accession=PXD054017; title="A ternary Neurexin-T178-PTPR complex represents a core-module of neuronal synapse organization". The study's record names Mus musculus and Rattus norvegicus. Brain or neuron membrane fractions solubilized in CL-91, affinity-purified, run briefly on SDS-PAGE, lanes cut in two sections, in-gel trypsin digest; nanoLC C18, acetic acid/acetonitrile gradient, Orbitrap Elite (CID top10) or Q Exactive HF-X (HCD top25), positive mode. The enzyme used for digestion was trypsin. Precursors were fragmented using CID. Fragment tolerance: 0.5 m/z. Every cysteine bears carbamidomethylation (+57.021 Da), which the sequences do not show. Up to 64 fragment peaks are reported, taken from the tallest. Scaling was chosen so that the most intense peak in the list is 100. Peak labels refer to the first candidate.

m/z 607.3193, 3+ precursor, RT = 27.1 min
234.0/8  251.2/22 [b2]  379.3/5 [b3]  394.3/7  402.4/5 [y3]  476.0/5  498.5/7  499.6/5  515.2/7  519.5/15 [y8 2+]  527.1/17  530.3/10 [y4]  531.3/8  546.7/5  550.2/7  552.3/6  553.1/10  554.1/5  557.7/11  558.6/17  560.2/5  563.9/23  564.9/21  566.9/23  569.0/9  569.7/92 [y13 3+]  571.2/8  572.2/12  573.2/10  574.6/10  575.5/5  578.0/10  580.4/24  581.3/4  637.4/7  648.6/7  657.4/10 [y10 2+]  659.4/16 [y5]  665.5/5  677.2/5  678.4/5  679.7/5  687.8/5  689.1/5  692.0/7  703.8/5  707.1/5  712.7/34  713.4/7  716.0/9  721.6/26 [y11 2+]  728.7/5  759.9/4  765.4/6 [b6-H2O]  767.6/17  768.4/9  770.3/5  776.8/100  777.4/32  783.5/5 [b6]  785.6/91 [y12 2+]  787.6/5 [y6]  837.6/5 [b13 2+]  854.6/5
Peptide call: LHQQFESYKEQVRK (confident)
Modifications: none | Elemental formula: C81H126N24O24 | Precursor mass error: -0.9 ppm | Residues the ladder does not order: F5-E6, S7-Y8, V12-R13